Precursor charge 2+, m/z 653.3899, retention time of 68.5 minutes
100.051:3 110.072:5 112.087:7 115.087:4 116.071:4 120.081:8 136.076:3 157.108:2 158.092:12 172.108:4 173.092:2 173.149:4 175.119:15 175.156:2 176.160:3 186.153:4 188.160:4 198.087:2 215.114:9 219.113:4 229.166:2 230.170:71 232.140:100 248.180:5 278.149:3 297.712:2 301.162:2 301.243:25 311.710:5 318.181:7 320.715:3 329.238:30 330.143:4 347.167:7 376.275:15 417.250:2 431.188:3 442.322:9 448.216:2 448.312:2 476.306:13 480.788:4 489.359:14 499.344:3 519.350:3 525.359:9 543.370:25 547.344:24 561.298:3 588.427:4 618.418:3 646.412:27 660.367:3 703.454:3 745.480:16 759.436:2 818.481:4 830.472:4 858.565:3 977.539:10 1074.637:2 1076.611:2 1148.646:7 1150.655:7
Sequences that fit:
#1 [TMT6plex]-VFAVVITDGR: very strong
PTMs: a TMT 6/10/11-plex tag on the N-terminus | Chemical formula: C57[13C]4H101N14[15N]O16 | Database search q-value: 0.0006 | From protein: Collagen alpha-2(VI) chain (COL6A2, P12110) | Location: 725-734 | Organism: Homo sapiens
Assigned peaks:
| m/z | ion |
|---|---|
| 112.087 | immonium R-NH3 |
| 120.081 | immonium F |
| 157.108 | y1-H2O |
| 158.092 | y1-NH3 |
| 175.119 | y1 |
| 215.114 | y2-NH3 |
| 219.113 | int FA |
| 230.170 | tag ion |
| 232.140 | y2 |
| 301.243 | a1 |
| 318.181 | int FAV |
| 329.238 | b1 |
| 330.143 | y3-NH3 |
| 347.167 | y3 |
| 417.250 | int FAVV |
| 431.188 | y4-NH3 |
| 448.216 | y4 |
| 448.312 | a2 |
| 476.306 | b2 |
| 519.350 | a3 |
| 547.344 | b3 |
| 561.298 | y5 |
| 618.418 | a4 |
| 646.412 | b4 |
| 660.367 | y6 |
| 745.480 | b5 |
| 759.436 | y7 |
| 830.472 | y8 |
| 858.565 | b6 |
| 977.539 | y9 |
| 1074.637 | b8 |

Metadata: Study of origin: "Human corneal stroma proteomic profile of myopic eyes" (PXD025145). Taxon: Homo sapiens. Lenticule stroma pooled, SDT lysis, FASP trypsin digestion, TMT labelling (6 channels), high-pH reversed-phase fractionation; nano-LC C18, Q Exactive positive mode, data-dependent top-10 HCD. Experimental condition: run type: fraction series; material: corneal stroma tissue (surgical lenticule); clinical group: myopia; tmt channels: low myopia (3 pools) and high myopia (3 pools); fraction: fraction 14. Peptides were generated by digestion with trypsin. Data were collected with HCD fragmentation on Q Exactive.